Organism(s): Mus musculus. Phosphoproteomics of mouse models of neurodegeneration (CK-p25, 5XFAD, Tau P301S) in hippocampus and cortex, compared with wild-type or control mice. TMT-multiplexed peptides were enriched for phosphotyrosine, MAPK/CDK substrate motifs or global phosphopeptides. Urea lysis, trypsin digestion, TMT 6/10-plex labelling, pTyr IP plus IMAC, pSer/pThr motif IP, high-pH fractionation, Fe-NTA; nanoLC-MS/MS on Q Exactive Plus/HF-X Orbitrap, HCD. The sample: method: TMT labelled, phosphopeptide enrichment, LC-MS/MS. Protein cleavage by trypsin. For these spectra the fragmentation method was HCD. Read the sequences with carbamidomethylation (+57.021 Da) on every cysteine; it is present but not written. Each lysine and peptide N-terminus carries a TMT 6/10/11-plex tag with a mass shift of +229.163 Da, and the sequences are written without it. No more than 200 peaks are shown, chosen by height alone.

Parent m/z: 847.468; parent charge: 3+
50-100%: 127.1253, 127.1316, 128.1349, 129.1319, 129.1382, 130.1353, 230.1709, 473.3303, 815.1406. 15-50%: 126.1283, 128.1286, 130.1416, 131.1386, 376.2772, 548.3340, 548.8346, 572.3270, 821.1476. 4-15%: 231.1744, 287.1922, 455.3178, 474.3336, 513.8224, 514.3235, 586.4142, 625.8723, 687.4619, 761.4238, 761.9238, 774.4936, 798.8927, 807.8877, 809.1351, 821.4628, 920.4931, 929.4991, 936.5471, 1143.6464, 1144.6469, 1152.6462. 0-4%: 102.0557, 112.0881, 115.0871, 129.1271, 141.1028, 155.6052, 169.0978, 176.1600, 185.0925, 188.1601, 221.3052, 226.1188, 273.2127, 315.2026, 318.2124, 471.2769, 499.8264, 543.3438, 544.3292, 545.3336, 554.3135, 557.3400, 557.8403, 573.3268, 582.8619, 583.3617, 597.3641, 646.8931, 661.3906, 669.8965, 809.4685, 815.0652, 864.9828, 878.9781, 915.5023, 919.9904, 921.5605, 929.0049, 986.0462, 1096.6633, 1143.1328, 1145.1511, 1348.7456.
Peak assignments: {"129.1382": "reporter", "127.1316": "reporter", "130.1353": "reporter", "473.3303": "y2", "129.1319": "reporter", "230.1709": "tag ion", "127.1253": "reporter", "128.1349": "reporter", "131.1386": "reporter", "128.1286": "reporter", "130.1416": "reporter", "548.3340": "b7-H2O++", "126.1283": "reporter", "376.2772": "y1", "548.8346": "b7-H2O++ iso1", "572.3270": "b4", "474.3336": "y2 iso1", "287.1922": "b1", "774.4936": "y5", "586.4142": "y3", "761.4238": "b12-H3PO4++", "514.3235": "b6++ iso1", "231.1744": "tag ion iso1", "687.4619": "y4", "513.8224": "b6++", "455.3178": "y2-H2O", "761.9238": "b12-H3PO4++ iso1", "471.2769": "b3", "544.3292": "a4", "226.1188": "int. PGA", "557.3400": "b7++", "573.3268": "b4 iso1", "929.0049": "b15-H3PO4++", "921.5605": "y6", "557.8403": "b7++ iso1", "554.3135": "b4-H2O", "669.8965": "b10++", "129.1271": "reporter", "185.0925": "int. PS"}
Putative peptide: GPSTPKSPGAS(+79.97)NFSTLPK
Estimated probability: 55%
Next best: GPSTPKS(+79.97)PGASNFSTLPK [45%]
The doubt is over which residue is modified.
Protein: Ubiquitin carboxyl-terminal hydrolase 15 (Usp15, Q8R5H1) | Taxon: Mus musculus | Neutral mass: 2539.382 Da